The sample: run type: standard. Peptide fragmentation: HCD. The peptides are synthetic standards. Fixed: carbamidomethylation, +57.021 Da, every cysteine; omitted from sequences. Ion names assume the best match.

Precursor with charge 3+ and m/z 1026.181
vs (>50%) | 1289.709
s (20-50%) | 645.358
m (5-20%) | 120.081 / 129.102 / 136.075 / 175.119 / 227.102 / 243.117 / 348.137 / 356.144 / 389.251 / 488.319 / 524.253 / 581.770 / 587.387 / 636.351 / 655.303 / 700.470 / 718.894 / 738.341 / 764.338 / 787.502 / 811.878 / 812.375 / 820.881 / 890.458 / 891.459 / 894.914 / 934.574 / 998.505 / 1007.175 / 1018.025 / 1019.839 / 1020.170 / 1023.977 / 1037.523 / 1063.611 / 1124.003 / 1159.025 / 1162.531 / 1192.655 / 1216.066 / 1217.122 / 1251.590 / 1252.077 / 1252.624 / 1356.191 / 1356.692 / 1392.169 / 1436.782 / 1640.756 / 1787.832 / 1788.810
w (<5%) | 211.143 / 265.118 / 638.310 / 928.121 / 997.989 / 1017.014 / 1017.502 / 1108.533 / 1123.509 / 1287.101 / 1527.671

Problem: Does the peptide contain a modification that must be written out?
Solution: No modifications to list.

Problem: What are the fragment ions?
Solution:
immonium F	120.081
y1	175.119
PE internal	227.102
b3-H2O	348.137
PEE internal	356.144
y3	389.251
y4	488.319
y5	587.387
y11-H2O++	636.351
y11++	645.358
y6	700.470
y12++	718.894
b13++	764.338
y7	787.502
b14-H2O++	811.878
b14-NH3++	812.375
b14++	820.881
b8	890.458
y8	934.574
precursor-H2O+++	1020.170
b9	1037.523
y9	1063.611
y10	1192.655
b11	1252.624
y11	1289.709
y23++	1356.191
y23++ iso1	1356.692
y12	1436.782
b13	1527.671
b14	1640.756
b15	1787.832

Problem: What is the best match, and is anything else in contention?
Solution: MSFPASRIFSQCDLFPEEFSIVVTLR [99%]

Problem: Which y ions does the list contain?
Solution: y1, y3, y4, y5, y6, y7, y8, y9, y10, y11, y12 and y23.

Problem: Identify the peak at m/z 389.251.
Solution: m/z 389.251 is identified as y3, representing the last 3 residues (TLR), charge 1+.